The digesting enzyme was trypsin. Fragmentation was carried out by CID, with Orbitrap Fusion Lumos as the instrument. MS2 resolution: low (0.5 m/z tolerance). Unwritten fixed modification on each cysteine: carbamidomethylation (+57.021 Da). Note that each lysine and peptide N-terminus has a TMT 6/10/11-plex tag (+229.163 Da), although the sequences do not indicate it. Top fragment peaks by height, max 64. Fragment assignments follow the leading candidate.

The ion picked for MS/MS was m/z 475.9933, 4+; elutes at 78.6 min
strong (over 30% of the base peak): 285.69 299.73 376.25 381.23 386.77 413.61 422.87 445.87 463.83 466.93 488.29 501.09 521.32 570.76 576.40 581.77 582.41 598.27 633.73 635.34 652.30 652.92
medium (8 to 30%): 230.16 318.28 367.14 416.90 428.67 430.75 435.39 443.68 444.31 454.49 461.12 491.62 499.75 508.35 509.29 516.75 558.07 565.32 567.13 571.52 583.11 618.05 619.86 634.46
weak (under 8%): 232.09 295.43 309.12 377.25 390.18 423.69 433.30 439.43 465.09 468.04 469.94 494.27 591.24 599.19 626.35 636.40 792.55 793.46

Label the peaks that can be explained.
376.25 -> y1, 635.34 -> y3, 318.28 -> y3^2, 463.83 -> y6^2, 521.32 -> y7^2, 570.76 -> y8^2, 652.30 -> y9^2, 390.18 -> b1, 461.12 -> b2, 598.27 -> b3, 299.73 -> b3^2, 430.75 -> b5^2, 488.29 -> b6^2, 516.75 -> b7^2, 565.32 -> b8^2, 633.73 -> b9^2, 433.30 -> a2, 381.23 -> b4^2 or y8^3, 435.39 -> y5^2 or y9^3, 377.25 -> y1+i, 599.19 -> b3+i, 636.40 -> y3+i

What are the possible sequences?
CAHYVDGPHCVK
Assignment confidence: 99%